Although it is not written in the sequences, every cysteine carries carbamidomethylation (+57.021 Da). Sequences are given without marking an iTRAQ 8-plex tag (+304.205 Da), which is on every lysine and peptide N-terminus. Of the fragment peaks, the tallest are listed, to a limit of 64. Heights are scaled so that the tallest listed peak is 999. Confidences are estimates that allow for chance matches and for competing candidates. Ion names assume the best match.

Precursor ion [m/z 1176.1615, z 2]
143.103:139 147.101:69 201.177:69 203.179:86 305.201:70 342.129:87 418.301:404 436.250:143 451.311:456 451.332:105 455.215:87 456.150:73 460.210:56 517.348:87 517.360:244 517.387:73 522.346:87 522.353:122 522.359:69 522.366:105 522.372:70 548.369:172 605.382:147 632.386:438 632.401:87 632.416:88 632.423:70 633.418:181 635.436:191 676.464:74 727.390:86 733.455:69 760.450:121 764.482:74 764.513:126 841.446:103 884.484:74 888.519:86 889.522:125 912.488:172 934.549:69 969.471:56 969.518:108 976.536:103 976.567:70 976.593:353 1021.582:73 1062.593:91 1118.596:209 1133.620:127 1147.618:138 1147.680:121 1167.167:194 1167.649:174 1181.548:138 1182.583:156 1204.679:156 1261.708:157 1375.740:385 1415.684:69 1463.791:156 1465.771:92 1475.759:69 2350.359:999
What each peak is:
451.311 → y(1) +K
522.353 → y(2) +A
635.436 → y(3) +I
764.482 → y(4) +E
976.567 → y(6) +PD
1147.618 → y(8) +GN
1463.791 → y(12)
418.301 → b(1) +I
517.360 → b(2) +V
632.386 → b(3) +D
760.450 → b(5) +GA
888.519 → b(6) +Q
1062.593 → b(8) +SS
1133.620 → b(9) +A
342.129 → internal-PDE
455.215 → internal-PDEI
Suggested sequence: IVDGAQSSAAGNPDEIAK
Confidence: near certain, 99%
Molecular formula: C86[13C]14H167N27[15N]2O35
Monoisotopic mass: 2350.2590 Da
Cleavages seen: 13 of 17
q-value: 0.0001

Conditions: The sample was taken from Arachis hypogaea. Sample details: run type: fraction series; material: shell; extract: high-pH reversed-phase peptide fraction; itraq channels: mixed treatment conditions. The digest was prepared with trypsin. Which instrument? TripleTOF 5600.